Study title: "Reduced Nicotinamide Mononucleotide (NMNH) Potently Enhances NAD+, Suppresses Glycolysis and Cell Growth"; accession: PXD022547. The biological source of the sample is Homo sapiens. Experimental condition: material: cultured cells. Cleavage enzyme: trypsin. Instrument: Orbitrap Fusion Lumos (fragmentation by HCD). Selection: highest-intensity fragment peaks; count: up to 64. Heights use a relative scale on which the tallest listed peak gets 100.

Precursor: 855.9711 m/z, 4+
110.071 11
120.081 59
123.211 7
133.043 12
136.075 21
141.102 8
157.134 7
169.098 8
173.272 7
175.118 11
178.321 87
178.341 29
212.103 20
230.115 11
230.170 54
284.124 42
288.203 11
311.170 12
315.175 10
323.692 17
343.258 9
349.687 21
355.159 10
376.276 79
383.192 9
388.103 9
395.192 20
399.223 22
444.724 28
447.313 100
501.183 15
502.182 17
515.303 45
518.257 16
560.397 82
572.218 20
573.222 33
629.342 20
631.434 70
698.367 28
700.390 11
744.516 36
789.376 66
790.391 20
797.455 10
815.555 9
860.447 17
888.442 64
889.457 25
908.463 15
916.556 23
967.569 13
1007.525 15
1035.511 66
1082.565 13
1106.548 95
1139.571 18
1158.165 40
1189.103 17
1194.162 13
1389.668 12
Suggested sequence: (tmt)-LGN(deam)NC(cam)VFAPADVTSEK(tmt)DVQTALALAK(tmt), fairly confident
Backbone bonds with an ion: 17 of 25
Source protein: 3-hydroxyacyl-CoA dehydrogenase type-2 (HSD17B10, Q99714)
Residues: 54-79
Protein's organism: Homo sapiens
Peak identities:
mz,ion
376.276,y1
447.313,y2
560.397,y3
631.434,y4
744.516,y5
815.555,y6
916.556,y13 2+
1158.165,y18 2+
343.258,b1
515.303,b3
629.342,b4
789.376,b5
888.442,b6
1035.511,b7
1106.548,b8
1389.668,b11
1139.571,b17 2+
1189.103,b18 2+
860.447,a6
141.102,AP-CO internal
169.098,AP internal
212.103,QT-H2O internal
230.115,QT internal
284.124,PAD internal
355.159,APAD internal
383.192,PADV internal
120.081,Imm-F
133.043,Imm-C(cam)
230.170,whole tag